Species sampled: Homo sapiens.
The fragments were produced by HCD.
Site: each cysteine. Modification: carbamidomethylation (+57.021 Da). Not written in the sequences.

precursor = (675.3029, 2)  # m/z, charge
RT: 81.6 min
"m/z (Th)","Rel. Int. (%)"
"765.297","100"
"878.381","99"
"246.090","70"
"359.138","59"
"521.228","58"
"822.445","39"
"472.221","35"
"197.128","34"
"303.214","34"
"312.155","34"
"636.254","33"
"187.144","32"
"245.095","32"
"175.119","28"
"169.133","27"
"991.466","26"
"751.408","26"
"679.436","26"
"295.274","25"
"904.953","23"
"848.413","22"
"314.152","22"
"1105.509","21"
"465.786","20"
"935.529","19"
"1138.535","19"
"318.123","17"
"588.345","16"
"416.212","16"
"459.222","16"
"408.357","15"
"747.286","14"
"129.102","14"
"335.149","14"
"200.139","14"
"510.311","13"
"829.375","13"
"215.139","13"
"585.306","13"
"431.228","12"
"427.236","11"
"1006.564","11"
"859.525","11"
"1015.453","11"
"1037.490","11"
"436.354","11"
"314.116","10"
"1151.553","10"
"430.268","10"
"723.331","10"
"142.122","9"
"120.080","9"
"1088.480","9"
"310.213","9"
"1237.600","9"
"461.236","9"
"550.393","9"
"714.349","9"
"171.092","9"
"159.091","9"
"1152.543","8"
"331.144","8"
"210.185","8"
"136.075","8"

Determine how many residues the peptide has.
Residues: 10.

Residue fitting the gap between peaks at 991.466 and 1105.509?
Here the gap is 114.043, a match for asparagine (N) with its residue mass of 114.043.

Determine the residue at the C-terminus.
The residue is arginine (R).

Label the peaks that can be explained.
159.091 → immonium W
175.119 → y1
245.095 → b2
246.090 → internal MN
318.123 → y2-NH3
331.144 → a3
335.149 → y2
359.138 → b3
472.221 → b4
521.228 → y3
585.306 → b5
636.254 → y4
714.349 → b6
747.286 → y5-H2O
765.297 → y5
829.375 → b7
878.381 → y6
991.466 → y7
1015.453 → b8
1088.480 → y8-NH3
1105.509 → y8

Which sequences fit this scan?
#1 (ac)-AMNLLEDWCR (prob. 0.99)

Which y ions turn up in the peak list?
y1, y2, y3, y4, y5, y6, y7 and y8.